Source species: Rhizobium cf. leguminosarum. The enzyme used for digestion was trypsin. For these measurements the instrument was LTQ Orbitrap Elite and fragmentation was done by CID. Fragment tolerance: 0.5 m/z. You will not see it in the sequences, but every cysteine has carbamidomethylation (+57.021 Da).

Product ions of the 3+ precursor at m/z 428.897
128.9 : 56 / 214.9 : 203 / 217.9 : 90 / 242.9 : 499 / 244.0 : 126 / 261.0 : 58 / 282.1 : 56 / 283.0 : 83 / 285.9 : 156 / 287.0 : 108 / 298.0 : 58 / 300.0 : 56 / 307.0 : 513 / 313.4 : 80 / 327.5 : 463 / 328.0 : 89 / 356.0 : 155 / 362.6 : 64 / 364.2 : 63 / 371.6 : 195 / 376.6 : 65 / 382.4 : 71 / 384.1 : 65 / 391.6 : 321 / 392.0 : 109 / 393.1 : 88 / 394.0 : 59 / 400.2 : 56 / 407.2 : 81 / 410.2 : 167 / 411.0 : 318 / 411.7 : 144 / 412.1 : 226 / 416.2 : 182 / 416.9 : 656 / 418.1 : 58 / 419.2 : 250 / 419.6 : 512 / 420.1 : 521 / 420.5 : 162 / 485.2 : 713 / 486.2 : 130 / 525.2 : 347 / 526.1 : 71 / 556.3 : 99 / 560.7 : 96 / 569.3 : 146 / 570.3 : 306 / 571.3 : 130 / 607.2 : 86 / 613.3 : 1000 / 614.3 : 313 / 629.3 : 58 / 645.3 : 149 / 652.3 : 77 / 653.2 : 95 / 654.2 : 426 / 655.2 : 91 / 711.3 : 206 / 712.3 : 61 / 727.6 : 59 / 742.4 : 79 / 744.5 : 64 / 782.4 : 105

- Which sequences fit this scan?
  EGDKLEGAGPLAK [99%]

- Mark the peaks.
  - y4²⁺, 214.9
- y2, 217.9
- y7²⁺, 307.0
- y8²⁺, 371.6
- y5, 485.2
- y5 13C, 486.2
- y6, 556.3
- b12²⁺, 570.3
- y7, 613.3
- y7 13C, 614.3
- y8, 742.4
- b8-H2O, 782.4

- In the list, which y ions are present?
  y2, y4, y5, y6, y7 and y8.